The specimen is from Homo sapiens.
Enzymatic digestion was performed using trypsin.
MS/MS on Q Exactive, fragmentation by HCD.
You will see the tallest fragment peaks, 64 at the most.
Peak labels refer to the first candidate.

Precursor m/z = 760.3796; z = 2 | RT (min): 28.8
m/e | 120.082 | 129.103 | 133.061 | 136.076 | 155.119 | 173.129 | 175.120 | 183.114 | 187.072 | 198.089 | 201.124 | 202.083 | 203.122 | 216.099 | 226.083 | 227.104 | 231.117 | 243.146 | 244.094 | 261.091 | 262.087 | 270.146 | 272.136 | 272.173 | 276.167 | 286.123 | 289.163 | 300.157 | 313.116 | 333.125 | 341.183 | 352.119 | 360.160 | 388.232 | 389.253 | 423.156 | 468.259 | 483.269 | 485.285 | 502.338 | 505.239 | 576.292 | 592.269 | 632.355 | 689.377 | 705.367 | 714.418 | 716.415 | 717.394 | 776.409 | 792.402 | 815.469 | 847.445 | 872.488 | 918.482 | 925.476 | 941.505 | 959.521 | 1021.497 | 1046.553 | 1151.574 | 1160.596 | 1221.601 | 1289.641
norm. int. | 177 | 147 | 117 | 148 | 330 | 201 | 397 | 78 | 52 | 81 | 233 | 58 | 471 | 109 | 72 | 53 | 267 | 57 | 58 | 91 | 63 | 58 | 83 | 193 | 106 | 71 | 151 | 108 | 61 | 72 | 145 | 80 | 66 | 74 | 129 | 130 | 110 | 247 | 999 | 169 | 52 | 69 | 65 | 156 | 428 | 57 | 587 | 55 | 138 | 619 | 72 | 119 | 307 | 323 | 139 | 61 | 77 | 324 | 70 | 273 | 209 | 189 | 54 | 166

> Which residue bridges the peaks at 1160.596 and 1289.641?
Observed difference: 129.045. Matching residue: glutamate (E). Residue mass: 129.043.

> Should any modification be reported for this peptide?
Negative.

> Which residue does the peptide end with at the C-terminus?
Arginine, written R.

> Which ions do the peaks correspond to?
175.120 [y1 +R], 276.167 [y2 +T], 389.253 [y3 +L], 502.338 [y4 +I], 714.418 [y6 +PD], 815.469 [y7 +T], 872.488 [y8 +G], 959.521 [y9 +S], 1046.553 [y10 +S], 1160.596 [y11 +N], 1289.641 [y12 +E], 231.117 [b2 +VM], 360.160 [b3 +E], 941.505 [y9-18], 203.122 [a2]

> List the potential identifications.
* VMENSSGTPDILTR (99%)

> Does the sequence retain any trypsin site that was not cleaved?
Zero.